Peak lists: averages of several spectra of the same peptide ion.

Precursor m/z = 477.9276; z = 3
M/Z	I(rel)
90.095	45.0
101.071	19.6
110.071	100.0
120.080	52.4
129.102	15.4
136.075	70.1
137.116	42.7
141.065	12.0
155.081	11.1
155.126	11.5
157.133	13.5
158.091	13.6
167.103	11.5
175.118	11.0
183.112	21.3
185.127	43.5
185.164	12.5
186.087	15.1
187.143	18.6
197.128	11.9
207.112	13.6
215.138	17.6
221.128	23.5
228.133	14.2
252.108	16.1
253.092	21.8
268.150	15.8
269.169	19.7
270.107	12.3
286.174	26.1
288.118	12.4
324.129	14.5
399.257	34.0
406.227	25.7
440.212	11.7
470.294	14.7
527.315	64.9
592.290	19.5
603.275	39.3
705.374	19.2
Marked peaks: y1 (155.126); y2 (269.169); y3 (406.227); y5 (592.290); y6 (705.374); b2 (228.133); y1-18 (137.116); internal ADT-18 (270.107); internal ADT (288.118); internal ADH (324.129); immonium H (110.071)
What it could be:
  LNADTLVIADHNK[Label:13C(6)15N(2)] (prob. 99%)
Calculated mass: 1430.7609 Da
Matched intensity: 29%
Cleavages seen: 6 of 12

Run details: Organism: Escherichia coli. Acquired with HCD fragmentation.